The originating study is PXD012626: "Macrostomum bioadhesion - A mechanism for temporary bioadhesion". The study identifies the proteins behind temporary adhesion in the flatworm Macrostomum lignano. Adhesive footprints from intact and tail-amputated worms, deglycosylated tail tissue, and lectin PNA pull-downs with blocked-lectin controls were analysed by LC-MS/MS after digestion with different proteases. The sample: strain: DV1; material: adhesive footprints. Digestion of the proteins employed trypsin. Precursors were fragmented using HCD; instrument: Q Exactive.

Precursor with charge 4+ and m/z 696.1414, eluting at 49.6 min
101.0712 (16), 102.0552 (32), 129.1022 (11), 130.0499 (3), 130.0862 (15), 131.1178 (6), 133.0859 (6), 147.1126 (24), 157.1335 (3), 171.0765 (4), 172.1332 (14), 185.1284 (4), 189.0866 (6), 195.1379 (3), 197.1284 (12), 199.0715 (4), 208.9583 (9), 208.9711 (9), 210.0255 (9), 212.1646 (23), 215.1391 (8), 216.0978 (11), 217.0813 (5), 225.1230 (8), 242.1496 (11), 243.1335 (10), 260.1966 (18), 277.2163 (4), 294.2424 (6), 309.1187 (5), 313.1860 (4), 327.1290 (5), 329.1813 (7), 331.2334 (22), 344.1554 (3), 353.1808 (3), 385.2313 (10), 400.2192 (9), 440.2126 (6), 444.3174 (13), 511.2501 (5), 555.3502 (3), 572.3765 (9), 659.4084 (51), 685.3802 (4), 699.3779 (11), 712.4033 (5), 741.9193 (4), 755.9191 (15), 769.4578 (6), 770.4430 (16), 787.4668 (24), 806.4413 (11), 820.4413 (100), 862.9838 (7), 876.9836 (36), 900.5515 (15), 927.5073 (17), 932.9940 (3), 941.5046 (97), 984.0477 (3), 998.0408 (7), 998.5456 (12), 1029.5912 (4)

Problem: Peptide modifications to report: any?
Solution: Negative.

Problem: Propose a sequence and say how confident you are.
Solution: SEITELRRNVQALEIELQSQLALK - 99%

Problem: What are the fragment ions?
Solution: 820.4413 b14^2, 941.5046 b16^2, 659.4084 y6, 876.9836 b15^2, 102.0552 imm(E), 147.1126 y1, 787.4668 y7, 331.2334 y3, 260.1966 y2, 770.4430 y7-17, 101.0712 imm(Q), 755.9191 b13^2, 130.0862 y1-17, 900.5515 y8, 444.3174 y4, 197.1284 internal IT-18, 998.5456 b17^2 M+1, 242.1496 internal LQ, 216.0978 internal QS, 129.1022 y1-18, 699.3779 b12^2, 243.1335 internal EI, 385.2313 y7-18^2, 400.2192 b10^3, 572.3765 y5, 215.1391 internal IT, 225.1230 internal EI-18, 329.1813 b8^3, 998.0408 b17^2, 769.4578 y7-18, 189.0866 a2, 217.0813 b2, 1029.5912 y9, 313.1860 internal QAL, 199.0715 b2-18, 185.1284 internal AL, 932.9940 b16-17^2, 555.3502 y5-17, 157.1335 internal AL-28, 344.1554 internal QSQ

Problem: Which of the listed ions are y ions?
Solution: y1, y2, y3, y4, y5, y6, y7, y8 and y9.

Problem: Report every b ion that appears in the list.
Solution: b2, b8, b10, b12, b13, b14, b15, b16 and b17.

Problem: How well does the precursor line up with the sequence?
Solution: A theoretical m/z of 696.1422 puts the error at -1.1 ppm.